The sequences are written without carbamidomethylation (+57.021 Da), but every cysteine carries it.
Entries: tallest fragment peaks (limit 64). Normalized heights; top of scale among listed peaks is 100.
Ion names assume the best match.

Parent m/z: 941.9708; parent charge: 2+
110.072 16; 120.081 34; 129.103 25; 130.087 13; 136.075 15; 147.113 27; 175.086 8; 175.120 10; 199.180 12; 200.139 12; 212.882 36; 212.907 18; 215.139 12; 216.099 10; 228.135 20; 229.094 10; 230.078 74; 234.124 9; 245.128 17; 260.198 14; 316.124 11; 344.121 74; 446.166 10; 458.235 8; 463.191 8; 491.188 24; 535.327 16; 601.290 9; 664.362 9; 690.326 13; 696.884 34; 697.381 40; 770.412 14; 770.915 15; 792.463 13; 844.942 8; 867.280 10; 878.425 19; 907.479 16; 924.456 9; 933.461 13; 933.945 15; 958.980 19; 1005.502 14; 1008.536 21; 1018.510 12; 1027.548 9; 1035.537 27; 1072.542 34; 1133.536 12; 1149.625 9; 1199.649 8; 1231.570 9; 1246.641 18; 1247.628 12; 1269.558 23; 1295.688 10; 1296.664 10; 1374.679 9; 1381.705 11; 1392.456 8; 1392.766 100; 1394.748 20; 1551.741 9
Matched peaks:
147.113: y1
260.198: y2
535.327: y4
664.362: y5
792.463: y6
907.479: y7
1035.537: y8
1295.688: y10
1392.766: y11
696.884: y11 2+
770.412: y12 2+
230.078: b2
344.121: b3
491.188: b4
129.103: y1-H2O
130.087: y1-NH3
1018.510: y8-NH3
601.290: b10-H2O 2+
316.124: a3
463.191: a4
933.461: precursor-NH3 2+
229.094: internal-NN
245.128: internal-FP
120.081: immonium F
697.381: y11 2+ M+1
770.915: y12 2+ M+1
ID: DNNFPFIQDKEFQIK (99%)
Cleavages seen: 11 of 14
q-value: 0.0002
From protein: Galectin (lgals2a, Q6IQI2)
Species: Danio rerio
Neutral mass: 1881.927 Da

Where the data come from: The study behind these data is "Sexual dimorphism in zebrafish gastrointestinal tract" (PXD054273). Taxon: Danio rerio. Conditions of this sample: material: gastrointestinal tract. Protease: trypsin. Tandem mass spectra were obtained on Q Exactive HF by means of HCD fragmentation.